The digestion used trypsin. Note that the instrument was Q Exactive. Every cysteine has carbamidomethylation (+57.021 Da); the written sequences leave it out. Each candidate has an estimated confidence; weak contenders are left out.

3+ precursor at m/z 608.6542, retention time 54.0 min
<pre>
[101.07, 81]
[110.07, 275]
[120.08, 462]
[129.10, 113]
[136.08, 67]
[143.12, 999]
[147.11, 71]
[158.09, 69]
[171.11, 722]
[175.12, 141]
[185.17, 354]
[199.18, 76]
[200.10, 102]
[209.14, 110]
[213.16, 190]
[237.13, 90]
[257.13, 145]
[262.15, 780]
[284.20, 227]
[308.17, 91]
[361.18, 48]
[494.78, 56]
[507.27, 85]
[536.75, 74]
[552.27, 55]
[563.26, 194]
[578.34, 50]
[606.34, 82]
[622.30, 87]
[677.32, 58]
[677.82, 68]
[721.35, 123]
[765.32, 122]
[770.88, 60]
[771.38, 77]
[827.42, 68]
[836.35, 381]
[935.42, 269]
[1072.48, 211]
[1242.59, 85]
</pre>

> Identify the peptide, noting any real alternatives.
AVLVAQGLHVASDWDSR (0.99)

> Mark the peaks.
{"101.07": "imm. Q", "110.07": "imm. H", "143.12": "a_2", "158.09": "y_1-NH3", "171.11": "b_2", "175.12": "y_1", "185.17": "int. VL-CO", "200.10": "int. AQ", "209.14": "int. HV-CO", "213.16": "int. VL", "237.13": "int. HV", "257.13": "int. AQG", "262.15": "y_2", "284.20": "b_3", "308.17": "int. GLH", "536.75": "y_9(2+)", "563.26": "y_4", "677.32": "y_12-NH3(2+)", "677.82": "y_12-NH3(2+) M+1", "721.35": "y_13(2+)", "765.32": "y_6", "770.88": "y_14(2+)", "771.38": "y_14(2+) M+1", "827.42": "y_15(2+)", "836.35": "y_7", "935.42": "y_8", "1072.48": "y_9", "1242.59": "y_11"}